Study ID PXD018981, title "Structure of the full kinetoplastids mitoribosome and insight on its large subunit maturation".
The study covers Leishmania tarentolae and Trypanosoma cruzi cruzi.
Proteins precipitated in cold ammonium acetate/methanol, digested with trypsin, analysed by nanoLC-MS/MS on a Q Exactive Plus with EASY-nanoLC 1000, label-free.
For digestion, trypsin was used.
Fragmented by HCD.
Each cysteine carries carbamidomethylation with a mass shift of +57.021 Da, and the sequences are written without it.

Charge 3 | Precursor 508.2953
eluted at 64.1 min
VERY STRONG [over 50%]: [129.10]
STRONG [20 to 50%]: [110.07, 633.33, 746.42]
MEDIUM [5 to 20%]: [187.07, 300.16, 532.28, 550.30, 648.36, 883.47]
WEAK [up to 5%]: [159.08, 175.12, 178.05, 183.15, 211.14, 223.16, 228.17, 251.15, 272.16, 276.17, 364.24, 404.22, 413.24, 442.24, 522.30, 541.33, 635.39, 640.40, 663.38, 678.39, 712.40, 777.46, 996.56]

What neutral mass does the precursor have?
Take the m/z, subtract 1.00728, multiply what remains by 3, and you get 1521.864 Da.

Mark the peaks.
175.12 [y1] | 276.17 [y2] | 404.22 [y3] | 532.28 [y4] | 633.33 [y5] | 746.42 [y6] | 883.47 [y7] | 442.24 [y7 2+] | 996.56 [y8] | 648.36 [y11 2+] | 712.40 [y12 2+] | 228.17 [b2] | 640.40 [b6] | 777.46 [b7] | 211.14 [b2-NH3] | 159.08 [GE-CO internal] | 187.07 [GE internal] | 223.16 [LH-CO internal] | 251.15 [LH internal] | 300.16 [GEL internal] | 364.24 [LLH internal] | 413.24 [GELL internal] | 110.07 [imm H]

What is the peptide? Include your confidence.
VKGELLHLTQQTR
Estimated confidence: 99%
Close rivals: none found

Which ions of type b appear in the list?
b2, b6 and b7.

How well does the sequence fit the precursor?
Computed m/z 508.2949, giving +0.9 ppm error.